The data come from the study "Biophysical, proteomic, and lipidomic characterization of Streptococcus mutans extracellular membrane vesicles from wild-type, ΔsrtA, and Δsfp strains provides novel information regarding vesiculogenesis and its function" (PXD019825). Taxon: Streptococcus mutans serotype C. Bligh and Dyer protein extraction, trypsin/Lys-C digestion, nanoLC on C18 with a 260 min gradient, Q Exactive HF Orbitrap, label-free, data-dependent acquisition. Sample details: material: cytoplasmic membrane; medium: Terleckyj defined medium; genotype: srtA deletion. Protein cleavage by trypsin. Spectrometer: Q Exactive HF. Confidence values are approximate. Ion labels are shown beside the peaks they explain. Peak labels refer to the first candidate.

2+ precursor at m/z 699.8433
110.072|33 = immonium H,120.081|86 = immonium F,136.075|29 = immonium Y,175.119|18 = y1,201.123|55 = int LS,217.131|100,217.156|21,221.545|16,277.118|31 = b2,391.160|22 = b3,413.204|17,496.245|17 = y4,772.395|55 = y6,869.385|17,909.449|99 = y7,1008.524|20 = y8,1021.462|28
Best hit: FENVHYLSFSR
Match confidence: very strong, 99%
Chemical formula: C65H91N17O18
Theoretical neutral mass: 1397.6728 Da
Precursor error: -0.5 ppm
Bonds covered: 6 of 10